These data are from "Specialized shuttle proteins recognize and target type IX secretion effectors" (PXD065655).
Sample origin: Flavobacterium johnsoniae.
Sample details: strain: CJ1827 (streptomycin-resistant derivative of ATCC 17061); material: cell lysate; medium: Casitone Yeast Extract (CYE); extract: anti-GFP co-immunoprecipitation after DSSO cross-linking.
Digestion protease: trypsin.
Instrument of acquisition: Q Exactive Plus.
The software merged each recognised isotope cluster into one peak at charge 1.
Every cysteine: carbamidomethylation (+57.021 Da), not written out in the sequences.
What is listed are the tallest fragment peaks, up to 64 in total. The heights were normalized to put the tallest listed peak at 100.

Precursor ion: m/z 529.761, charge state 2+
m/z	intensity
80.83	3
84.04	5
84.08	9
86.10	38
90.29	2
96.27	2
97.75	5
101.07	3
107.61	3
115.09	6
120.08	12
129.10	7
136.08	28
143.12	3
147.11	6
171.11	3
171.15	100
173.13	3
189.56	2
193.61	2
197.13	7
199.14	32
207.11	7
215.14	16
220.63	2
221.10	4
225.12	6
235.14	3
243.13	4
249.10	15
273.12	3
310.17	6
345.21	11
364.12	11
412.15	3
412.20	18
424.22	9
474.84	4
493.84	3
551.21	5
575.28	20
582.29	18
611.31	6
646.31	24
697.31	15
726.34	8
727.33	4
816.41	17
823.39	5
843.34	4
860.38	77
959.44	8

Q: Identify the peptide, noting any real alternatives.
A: VVYN(deam)SANYK
Reliability: high
Alternative assignments: nothing close

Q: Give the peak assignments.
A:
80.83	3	unassigned
84.04	5	unassigned
84.08	9	immonium K-NH3
86.10	38	unassigned
90.29	2	unassigned
96.27	2	unassigned
97.75	5	unassigned
101.07	3	unassigned
107.61	3	unassigned
115.09	6	unassigned
120.08	12	unassigned
129.10	7	y1-H2O
136.08	28	immonium Y
143.12	3	unassigned
147.11	6	y1
171.11	3	unassigned
171.15	100	a2
173.13	3	unassigned
189.56	2	unassigned
193.61	2	unassigned
197.13	7	unassigned
199.14	32	b2
207.11	7	unassigned
215.14	16	unassigned
220.63	2	unassigned
221.10	4	unassigned
225.12	6	unassigned
235.14	3	unassigned
243.13	4	unassigned
249.10	15	unassigned
273.12	3	int(SAN)
310.17	6	y2
345.21	11	unassigned
364.12	11	unassigned
412.15	3	unassigned
412.20	18	unassigned
424.22	9	y3
474.84	4	unassigned
493.84	3	unassigned
551.21	5	unassigned
575.28	20	unassigned
582.29	18	y5
611.31	6	unassigned
646.31	24	unassigned
697.31	15	y6
726.34	8	unassigned
727.33	4	unassigned
816.41	17	unassigned
823.39	5	unassigned
843.34	4	y7-NH3
860.38	77	y7
959.44	8	y8

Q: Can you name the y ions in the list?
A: y1, y2, y3, y5, y6, y7 and y8.

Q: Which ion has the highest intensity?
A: Ion: a2. m/z: 171.15. Corresponds to the first 2 residues (VV), charge 1+, minus CO.